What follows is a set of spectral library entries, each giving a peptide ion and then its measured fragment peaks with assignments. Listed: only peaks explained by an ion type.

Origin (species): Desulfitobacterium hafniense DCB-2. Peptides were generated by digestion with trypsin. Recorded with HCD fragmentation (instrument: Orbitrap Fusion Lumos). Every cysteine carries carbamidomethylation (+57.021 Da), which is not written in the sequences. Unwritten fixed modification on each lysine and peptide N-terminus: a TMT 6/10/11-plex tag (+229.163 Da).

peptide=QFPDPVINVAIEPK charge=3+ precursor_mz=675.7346
157.134 4 int AI-CO
169.134 7 int PV-CO
185.129 2 int AI
186.125 7 int NV-CO
197.130 4 int PV
200.140 1 int IN-CO
213.088 5 int PD
214.120 7 int NV
215.140 2 int IE-CO
228.136 12 int IN
230.171 18 intact tag
237.169 3 y2++
243.135 2 int IE
285.157 4 int NVA
310.214 1 int PVI
327.205 4 int VIN
330.236 3 a1
358.231 14 b1
376.278 19 y1
424.258 3 int PVIN
473.332 100 y2
477.305 4 a2
505.301 29 b2
523.327 1 int PVINV
584.364 13 y3-H2O
602.375 16 y3
715.460 15 y4
717.381 91 b4
786.497 18 y5
814.435 10 b5
885.508 13 a6
885.568 2 y6
913.503 56 b6
998.594 2 a7
999.606 3 y7
1026.588 8 b7
1140.631 8 b8
Confidence in the match: secure

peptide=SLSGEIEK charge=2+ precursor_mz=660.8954
102.055 10 E immonium
230.171 100 intact tag
289.208 9 a1
317.204 18 b1
376.278 46 y1
402.293 4 a2
430.289 9 b2
505.321 13 y2
618.404 7 y3
675.391 7 a5
703.384 18 b5
747.448 4 y4
804.468 7 y5
816.470 5 b6
891.500 9 y6
945.513 9 b7
1004.583 6 y7
Confidence in the match: secure

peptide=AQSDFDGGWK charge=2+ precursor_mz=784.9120
120.081 5 F immonium
159.092 8 W immonium
230.171 100 intact tag
263.103 2 int DF
273.213 24 a1
301.208 32 b1
376.277 31 y1
401.273 10 a2
429.268 22 b2
488.305 7 a3
516.300 8 b3
562.358 12 y2
613.317 2 b4-H2O
614.301 3 b4-NH3
619.379 9 y3
631.328 51 b4
676.401 53 y4
750.402 5 a5
778.396 7 b5
791.428 10 y5
875.414 2 b6-H2O
876.398 2 b6-NH3
893.424 45 b6
938.497 19 y6
950.445 11 b7
979.473 5 a8
1007.467 17 b8
1053.524 6 y7
1140.557 10 y8
1165.552 10 a9
1193.552 5 b9
1251.590 3 y9-NH3
1268.615 4 y9
Confidence in the match: secure